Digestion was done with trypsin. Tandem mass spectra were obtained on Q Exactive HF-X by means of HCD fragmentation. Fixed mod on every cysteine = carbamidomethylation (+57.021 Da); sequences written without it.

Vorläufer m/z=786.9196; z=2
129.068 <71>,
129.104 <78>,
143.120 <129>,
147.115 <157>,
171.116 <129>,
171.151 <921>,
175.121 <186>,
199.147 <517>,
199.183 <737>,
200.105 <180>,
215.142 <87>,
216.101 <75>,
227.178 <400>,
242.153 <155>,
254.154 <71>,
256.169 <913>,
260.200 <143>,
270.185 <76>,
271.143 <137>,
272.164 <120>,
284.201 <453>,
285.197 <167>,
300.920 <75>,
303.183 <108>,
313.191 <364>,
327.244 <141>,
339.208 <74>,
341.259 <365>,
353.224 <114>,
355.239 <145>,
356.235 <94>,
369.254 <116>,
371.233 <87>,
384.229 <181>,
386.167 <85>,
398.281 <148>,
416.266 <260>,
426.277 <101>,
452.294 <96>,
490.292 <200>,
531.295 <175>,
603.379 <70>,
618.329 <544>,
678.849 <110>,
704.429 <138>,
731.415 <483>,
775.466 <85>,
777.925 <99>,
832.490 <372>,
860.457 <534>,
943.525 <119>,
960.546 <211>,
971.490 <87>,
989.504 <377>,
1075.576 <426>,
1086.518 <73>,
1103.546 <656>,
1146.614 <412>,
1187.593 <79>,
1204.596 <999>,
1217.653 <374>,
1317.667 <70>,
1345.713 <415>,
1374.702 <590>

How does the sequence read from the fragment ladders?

Precursor record: m/z 786.9196 | charge 2+ | neutral mass 1571.825 Da.

Series: y; read from: C-terminus; start: water plus a proton (19.018):
y1 175.121: +156.103 = R
y2 303.183: +128.062 = Q
y3 416.266: +113.083 = L/I
y4 531.295: +115.029 = D
y5 618.329: +87.034 = S
y6 731.415: +113.086 = L/I
y7 860.457: +129.042 = E
y8 989.504: +129.047 = E
y9 1103.546: +114.042 = N
y10 1204.596: +101.050 = T
y12 1374.702: +170.106 = a gap that could be A + V, or G + L/I
Step from the last y ion to MH+: 198.13 = a gap consistent with V + V

In the b series, reading runs from the N-terminus and begins at a proton (1.007):
b2 199.147: +198.140 = a gap consistent with V + V
b3 256.169: +57.022 = G
b4 369.254: +113.085 = L/I

These singly charged ions give only part of the sequence: [198.140]GLTNEELSDLQR. L = Leu or Ile.

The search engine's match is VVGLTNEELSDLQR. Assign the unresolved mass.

VV weighs 198.137, for the gap of 198.140.
Total: 1571.816 Da calculated, 1571.825 Da from the precursor.

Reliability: 0.90
Peak annotations: 143.120 (int. GL-CO) | 171.116 (int. GL) | 171.151 (a2) | 175.121 (y1) | 199.147 (b2) | 215.142 (int. LT) | 216.101 (int. TN) | 242.153 (int. LQ) | 254.154 (int. GLT-H2O) | 256.169 (b3) | 270.185 (int. VGL) | 272.164 (int. GLT) | 303.183 (y2) | 341.259 (a4) | 369.254 (b4) | 371.233 (int. VGLT) | 416.266 (y3) | 452.294 (b5-H2O) | 531.295 (y4) | 618.329 (y5) | 678.849 (y12-H2O++) | 731.415 (y6) | 777.925 (precursor-H2O++) | 860.457 (y7) | 971.490 (y8-H2O) | 989.504 (y8) | 1086.518 (y9-NH3) | 1103.546 (y9) | 1204.596 (y10) | 1374.702 (y12)
Likely interfering peptide: ILGAAADQGATLTEIK [z=2] - 147.115 (y1) | 227.178 (b2) | 260.200 (y2) | 284.201 (b3) | 355.239 (b4) | 426.277 (b5) | 490.292 (y4) | 603.379 (y5) | 704.429 (y6) | 775.466 (y7) | 832.490 (y8) | 960.546 (y9) | 1075.576 (y10) | 1146.614 (y11) | 1217.653 (y12) | 1345.713 (y14)